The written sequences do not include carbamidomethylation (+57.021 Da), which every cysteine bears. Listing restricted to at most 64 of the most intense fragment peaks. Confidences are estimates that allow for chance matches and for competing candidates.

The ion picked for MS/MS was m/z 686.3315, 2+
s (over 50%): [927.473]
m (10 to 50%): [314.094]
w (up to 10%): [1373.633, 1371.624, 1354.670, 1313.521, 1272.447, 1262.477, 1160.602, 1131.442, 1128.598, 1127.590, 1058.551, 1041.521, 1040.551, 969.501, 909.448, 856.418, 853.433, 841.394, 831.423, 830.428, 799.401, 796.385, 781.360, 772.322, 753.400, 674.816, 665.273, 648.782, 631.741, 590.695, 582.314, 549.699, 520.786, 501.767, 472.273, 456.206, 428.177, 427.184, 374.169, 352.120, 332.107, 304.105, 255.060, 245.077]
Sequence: DESIPTEQPEVK
Confidence in the match: firm, 99%
Elemental formula: C58H94N14O24; Share of listed intensity explained: 69%; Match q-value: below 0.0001; Organism: Periconia digitata; Neutral mass: 1370.648 Da; Order not fixed by the main ion series: D1-E2, T6-E7, P9-K12
Matched peaks:
b2 245.077
b3-H2O 314.094
b3 332.107
b4-H2O 427.184
internal PTEQ 456.206
y4 472.273
y9++ 520.786
y5-H2O 582.314
b7 772.322
y7 830.428
y8-H2O 909.448
y8 927.473
y9 1040.551
y10 1127.590

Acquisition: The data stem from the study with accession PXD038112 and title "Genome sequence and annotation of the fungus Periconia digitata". The sample material stems from Periconia digitata. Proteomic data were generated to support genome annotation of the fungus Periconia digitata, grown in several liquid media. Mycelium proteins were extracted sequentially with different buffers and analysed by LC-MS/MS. Experimental condition: strain: Y3 (CNCM I-4278); material: mycelium. Proteins were cut into peptides with trypsin. Run on timsTOF Pro.